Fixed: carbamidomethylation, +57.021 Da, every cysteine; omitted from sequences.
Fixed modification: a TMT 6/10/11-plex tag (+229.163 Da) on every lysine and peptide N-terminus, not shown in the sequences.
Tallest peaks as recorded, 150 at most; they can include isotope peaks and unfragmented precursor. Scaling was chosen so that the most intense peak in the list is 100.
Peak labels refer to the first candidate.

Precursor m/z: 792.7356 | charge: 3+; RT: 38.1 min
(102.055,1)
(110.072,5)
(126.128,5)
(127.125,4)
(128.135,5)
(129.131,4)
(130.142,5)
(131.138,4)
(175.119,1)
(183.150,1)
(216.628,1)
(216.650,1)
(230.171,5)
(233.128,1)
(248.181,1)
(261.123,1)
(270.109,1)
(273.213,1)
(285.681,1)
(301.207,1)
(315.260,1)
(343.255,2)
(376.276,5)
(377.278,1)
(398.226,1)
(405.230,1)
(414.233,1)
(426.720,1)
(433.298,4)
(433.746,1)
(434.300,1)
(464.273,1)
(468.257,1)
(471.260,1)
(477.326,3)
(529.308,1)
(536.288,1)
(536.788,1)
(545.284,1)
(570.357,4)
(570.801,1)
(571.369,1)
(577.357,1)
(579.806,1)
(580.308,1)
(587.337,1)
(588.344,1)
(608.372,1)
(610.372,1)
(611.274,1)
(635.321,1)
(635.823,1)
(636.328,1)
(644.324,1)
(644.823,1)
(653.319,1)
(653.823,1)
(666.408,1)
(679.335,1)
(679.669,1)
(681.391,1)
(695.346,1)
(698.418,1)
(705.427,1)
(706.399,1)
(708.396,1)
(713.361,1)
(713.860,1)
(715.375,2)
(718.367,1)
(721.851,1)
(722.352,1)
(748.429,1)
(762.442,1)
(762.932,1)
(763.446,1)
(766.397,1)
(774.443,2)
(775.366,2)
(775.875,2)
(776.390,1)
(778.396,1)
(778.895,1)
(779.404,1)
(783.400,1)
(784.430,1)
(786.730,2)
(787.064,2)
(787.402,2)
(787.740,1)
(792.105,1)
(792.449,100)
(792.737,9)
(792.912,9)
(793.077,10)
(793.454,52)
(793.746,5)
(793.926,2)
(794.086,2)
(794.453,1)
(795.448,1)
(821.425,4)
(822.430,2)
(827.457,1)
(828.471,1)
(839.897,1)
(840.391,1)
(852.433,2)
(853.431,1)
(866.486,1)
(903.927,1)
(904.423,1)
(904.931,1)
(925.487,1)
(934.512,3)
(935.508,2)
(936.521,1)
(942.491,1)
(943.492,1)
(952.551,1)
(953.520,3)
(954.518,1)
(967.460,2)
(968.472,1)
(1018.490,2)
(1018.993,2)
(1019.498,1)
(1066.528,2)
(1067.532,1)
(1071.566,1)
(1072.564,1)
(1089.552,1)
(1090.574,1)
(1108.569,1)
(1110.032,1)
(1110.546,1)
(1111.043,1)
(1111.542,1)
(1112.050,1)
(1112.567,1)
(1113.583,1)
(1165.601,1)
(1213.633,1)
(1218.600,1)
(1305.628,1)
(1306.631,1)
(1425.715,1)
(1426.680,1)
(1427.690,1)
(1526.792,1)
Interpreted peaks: 102.055 is imm. E, 110.072 is imm. H, 126.128 is tag reporter, 127.125 is tag reporter, 128.135 is tag reporter, 129.131 is tag reporter, 130.142 is tag reporter, 131.138 is tag reporter, 230.171 is whole tag, 273.213 is a1, 285.681 is y3++, 301.207 is b1, 376.276 is y1, 377.278 is y1 iso1, 405.230 is y5-H2O++, 414.233 is y5++, 433.298 is y2, 434.300 is y2 iso1, 464.273 is b2, 536.288 is b7++, 536.788 is b7++ iso1, 545.284 is y7++, 570.357 is y3, 570.801 is b8-H2O++, 577.357 is b3, 579.806 is b8++, 580.308 is b8++ iso1, 635.321 is b9-H2O++, 635.823 is b9-H2O++ iso1, 636.328 is b9-H2O++ iso2, 644.324 is b9++, 644.823 is b9++ iso1, 653.319 is y9++, 653.823 is y9++ iso1, 681.391 is y4-NH3, 698.418 is y4, 706.399 is b4, 721.851 is y10++, 722.352 is y10++ iso1, 775.366 is b11++, 775.875 is b11++ iso1, 778.396 is y11++, 778.895 is y11++ iso1, 786.730 is precursor-H2O+++, 787.064 is precursor-H2O+++ iso1, 787.402 is precursor-H2O+++ iso2, 787.740 is precursor-H2O+++ iso3, 792.737 is precursor+++, 793.077 is precursor+++ iso1, 821.425 is b5, 822.430 is b5 iso1, 827.457 is y5, 839.897 is b12++, 903.927 is b13++, 904.423 is b13++ iso1, 904.931 is b13++ iso2, 934.512 is b6, 935.508 is b6 iso1, 942.491 is y6, 943.492 is y6 iso1, 1071.566 is b7, 1072.564 is b7 iso1, 1089.552 is y7, 1218.600 is y8, 1305.628 is y9, 1306.631 is y9 iso1
Suggested sequence: AYLEDLHSEFDEQHGK (firm)
Modified residues: only the fixed ones; Theoretical neutral mass: 2375.1799 Da; Precursor mass error: +2.1 ppm; Backbone bonds with an ion: 15 of 15; Protein match: Vesicle-trafficking protein SEC22b (Sec22b, Q4KM74); Protein positions: 86-101; Organism: Rattus norvegicus; Measured neutral mass: 2375.185 Da; Termini: one end was not made by the enzyme; Order taken from the database: none

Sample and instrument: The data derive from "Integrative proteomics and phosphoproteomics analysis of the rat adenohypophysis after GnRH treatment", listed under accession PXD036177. The sample originates from Rattus norvegicus. Recorded for this sample: material: adenohypophysis; multiplexed conditions: negative control and GnRH (gonadorelin) treated. The protease used was trypsin. Run on Q Exactive HF, fragmented with HCD.